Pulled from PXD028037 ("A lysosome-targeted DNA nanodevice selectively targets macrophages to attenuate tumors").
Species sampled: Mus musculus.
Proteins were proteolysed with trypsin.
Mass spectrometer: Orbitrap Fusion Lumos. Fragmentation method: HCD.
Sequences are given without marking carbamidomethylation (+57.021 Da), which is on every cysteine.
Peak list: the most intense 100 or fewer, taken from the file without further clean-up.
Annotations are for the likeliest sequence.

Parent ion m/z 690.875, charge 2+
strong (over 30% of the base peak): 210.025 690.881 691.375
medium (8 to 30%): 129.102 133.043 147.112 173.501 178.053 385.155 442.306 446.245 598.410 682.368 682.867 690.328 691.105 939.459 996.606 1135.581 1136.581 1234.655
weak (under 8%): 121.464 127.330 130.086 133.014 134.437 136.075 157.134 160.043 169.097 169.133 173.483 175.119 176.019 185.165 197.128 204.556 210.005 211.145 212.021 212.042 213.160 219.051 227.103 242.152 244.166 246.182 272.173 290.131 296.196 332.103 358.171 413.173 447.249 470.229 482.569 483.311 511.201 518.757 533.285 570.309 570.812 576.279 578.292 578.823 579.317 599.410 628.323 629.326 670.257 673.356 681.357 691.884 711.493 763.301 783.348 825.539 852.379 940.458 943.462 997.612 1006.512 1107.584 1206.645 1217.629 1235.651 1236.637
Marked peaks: 147.112 y1 +K, 246.182 y2 +V, 442.306 y4 +PV, 598.410 y5 +R, 711.493 y6 +I, 825.539 y7 +N, 996.606 y9 +GN, 578.823 y10++ +C, 385.155 b3 +(-17.03)-QLC, 670.257 b6 +GNN, 783.348 b7 +I, 939.459 b8 +R, 470.229 b8++, 518.757 b9++ +P, 1135.581 b10 +V, 1234.655 b11 +V, 129.102 y1-H2O, 130.086 y1-NH3, 570.309 y10-NH3++, 1217.629 b11-NH3, 197.128 a2, 1107.584 a10, 1206.645 a11, 682.368 parent-NH3++, 690.881 parent++, 332.103 int CGN, 133.043 imm(C(cam)), 570.812 y10-NH3++ isotope, 599.410 y5 isotope, 682.867 parent-NH3++ isotope, 940.458 b8 isotope, 997.612 y9 isotope, 1136.581 b10 isotope, 1235.651 b11 isotope
Peptide candidates: {"(-17.03)-QLCGNNIRPVVK": 0.99}
PTMs: cyclisation to pyroglutamate on the N-terminus
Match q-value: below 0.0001
Source protein: Myoferlin (Myof, Q69ZN7)
Residues: 210-221
Residues the ladder does not order: Q1-L2, G4-N5